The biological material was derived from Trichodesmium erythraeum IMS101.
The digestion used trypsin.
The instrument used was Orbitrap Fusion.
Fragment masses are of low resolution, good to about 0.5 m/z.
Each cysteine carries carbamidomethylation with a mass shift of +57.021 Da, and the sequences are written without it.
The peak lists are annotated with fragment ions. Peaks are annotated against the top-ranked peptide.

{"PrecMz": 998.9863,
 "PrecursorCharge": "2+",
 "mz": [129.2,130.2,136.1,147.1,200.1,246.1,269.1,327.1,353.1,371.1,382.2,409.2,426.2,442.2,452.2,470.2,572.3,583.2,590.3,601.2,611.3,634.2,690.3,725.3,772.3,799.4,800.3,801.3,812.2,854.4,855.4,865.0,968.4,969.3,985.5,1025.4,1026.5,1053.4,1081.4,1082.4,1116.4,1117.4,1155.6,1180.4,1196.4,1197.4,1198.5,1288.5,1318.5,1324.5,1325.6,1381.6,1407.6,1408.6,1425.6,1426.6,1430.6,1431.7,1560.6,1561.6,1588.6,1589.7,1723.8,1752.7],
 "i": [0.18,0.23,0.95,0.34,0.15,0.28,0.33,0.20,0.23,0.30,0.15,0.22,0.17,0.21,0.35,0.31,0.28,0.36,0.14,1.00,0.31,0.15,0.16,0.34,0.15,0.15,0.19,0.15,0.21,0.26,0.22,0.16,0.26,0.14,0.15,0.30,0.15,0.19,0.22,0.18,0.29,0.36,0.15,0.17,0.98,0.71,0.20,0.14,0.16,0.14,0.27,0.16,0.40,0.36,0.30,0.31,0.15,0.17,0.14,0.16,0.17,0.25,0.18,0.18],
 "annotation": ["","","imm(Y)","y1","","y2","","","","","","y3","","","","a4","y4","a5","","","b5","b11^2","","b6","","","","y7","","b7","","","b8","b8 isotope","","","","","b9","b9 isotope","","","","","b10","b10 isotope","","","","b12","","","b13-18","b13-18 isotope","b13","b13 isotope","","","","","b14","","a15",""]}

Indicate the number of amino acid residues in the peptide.
The peptide is 17 residues long.

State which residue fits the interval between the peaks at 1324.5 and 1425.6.
Observed 101.1, residue mass 101.0, matched to threonine (T).

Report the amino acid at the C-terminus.
That is lysine (K).

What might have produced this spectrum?
(-17.03)-QRETINENLDAGTYYVK
Assignment confidence: 99%

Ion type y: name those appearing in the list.
y1, y2, y3, y4 and y7.

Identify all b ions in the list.
b5, b6, b7, b8, b9, b10, b11, b12, b13 and b14.

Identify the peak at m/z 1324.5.
It is b12 at m/z 1324.5: the first 12 residues (QRETINENLDAG), charge 1+.

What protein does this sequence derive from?
Peptidase-like (Tery_1892, Q114C6), residues 449 to 465.